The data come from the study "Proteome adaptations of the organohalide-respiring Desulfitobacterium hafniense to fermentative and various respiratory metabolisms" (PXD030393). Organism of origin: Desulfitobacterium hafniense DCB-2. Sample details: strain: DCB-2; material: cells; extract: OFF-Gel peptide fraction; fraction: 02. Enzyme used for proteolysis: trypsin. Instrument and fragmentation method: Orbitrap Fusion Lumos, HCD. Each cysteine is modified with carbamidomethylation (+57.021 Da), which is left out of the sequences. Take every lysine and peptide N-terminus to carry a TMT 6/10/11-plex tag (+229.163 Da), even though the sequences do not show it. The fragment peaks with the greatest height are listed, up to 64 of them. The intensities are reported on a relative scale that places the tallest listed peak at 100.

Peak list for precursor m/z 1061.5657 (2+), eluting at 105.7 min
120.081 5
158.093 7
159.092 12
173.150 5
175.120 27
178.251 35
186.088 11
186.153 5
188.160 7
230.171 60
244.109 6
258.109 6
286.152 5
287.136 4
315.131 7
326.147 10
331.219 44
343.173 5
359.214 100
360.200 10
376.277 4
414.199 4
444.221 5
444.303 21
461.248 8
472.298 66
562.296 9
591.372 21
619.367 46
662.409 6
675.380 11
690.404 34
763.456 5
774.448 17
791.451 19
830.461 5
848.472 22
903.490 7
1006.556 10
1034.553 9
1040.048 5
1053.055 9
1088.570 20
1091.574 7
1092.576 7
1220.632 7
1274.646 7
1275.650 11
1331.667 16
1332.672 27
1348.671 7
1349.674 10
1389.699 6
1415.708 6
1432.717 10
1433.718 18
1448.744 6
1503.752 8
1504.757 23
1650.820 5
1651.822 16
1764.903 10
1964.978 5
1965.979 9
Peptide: ELFATGWGQEVLTTGQR, confident, 99%
Chemical formula: C92[13C]4H149N24[15N]O29 | Precursor error: +5.2 ppm | Intensity explained: 81% | Taxon: Desulfitobacterium hafniense | Precursor neutral mass: 2121.117 Da
Peak labels: 120.081 imm F, 158.093 y1-17, 159.092 imm W, 175.120 y1, 186.088 internal-GQ, 230.171 cleaved tag, 244.109 internal-GW, 258.109 internal-QE, 286.152 y2-17, 287.136 internal-TGQ, 315.131 internal-GQE, 331.219 a1, 343.173 y3-17, 359.214 b1, 360.200 y3, 414.199 internal-GQEV, 444.221 y4-17, 444.303 a2, 461.248 y4, 472.298 b2, 562.296 y5, 591.372 a3, 619.367 b3, 662.409 a4, 675.380 y6, 690.404 b4, 763.456 a5, 774.448 y7, 791.451 b5, 830.461 b6-18, 848.472 b6, 903.490 y8, 1006.556 a7, 1034.553 b7, 1053.055 prec-17(2+), 1088.570 y10, 1091.574 b8, 1092.576 b8 isotope, 1274.646 y11, 1275.650 y11 isotope, 1331.667 y12, 1348.671 b10, 1349.674 b10 isotope, 1415.708 y13-17, 1432.717 y13, 1433.718 y13 isotope, 1503.752 y14, 1650.820 y15